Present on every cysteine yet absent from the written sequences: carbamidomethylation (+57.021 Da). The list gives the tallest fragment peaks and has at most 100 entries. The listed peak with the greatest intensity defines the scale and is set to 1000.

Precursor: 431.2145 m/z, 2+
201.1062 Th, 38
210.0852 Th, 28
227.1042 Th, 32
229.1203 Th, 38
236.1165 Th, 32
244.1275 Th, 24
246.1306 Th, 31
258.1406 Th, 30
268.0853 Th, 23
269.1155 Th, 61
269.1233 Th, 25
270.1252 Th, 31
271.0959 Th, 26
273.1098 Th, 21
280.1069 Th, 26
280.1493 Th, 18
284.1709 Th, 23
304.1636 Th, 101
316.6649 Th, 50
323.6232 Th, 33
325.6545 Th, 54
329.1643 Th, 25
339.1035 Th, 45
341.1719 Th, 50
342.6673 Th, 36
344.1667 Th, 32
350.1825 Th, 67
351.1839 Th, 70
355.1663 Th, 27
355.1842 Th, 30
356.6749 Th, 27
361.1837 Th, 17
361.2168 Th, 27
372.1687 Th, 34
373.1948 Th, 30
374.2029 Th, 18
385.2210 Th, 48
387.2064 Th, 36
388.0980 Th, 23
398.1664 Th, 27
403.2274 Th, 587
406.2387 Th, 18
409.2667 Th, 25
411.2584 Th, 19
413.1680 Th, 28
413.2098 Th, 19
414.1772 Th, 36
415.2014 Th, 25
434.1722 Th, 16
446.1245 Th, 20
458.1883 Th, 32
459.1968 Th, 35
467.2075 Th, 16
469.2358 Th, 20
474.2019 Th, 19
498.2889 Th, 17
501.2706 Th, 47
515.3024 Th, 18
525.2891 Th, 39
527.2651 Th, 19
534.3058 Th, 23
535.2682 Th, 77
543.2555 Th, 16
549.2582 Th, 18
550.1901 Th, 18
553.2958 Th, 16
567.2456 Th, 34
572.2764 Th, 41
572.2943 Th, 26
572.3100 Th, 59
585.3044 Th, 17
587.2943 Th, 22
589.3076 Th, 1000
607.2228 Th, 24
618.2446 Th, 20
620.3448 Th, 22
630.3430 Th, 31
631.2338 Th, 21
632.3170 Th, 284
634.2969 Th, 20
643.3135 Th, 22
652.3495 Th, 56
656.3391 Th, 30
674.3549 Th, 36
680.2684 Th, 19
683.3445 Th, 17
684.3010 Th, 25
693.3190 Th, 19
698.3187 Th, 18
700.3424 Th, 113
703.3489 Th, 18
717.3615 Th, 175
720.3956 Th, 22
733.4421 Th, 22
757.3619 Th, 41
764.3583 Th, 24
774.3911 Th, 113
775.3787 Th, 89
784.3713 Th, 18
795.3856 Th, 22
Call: SGQWVER
Reliability: 0.99
Modified residues: none
Chemical formula: C37H56N12O12
Theoretical neutral mass: 860.4141 Da
Error: +0.4 ppm
Protein: DUF2849 domain-containing protein (CCNA_01176, A0A0H3C8U1)
Explained peaks: 304.1636 -> y2, 350.1825 -> y5-H2O 2+, 385.2210 -> y3-H2O, 403.2274 -> y3, 459.1968 -> b4, 543.2555 -> int. QWVE, 572.2764 -> y4-NH3, 589.3076 -> y4, 700.3424 -> y5-NH3, 717.3615 -> y5, 757.3619 -> y6-NH3, 774.3911 -> y6

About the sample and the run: Sample origin: Caulobacter vibrioides NA1000. Conditions of this sample: strain: NA1000; medium: PYE. Enzymatic digestion was performed using trypsin. Spectrometer: timsTOF Pro.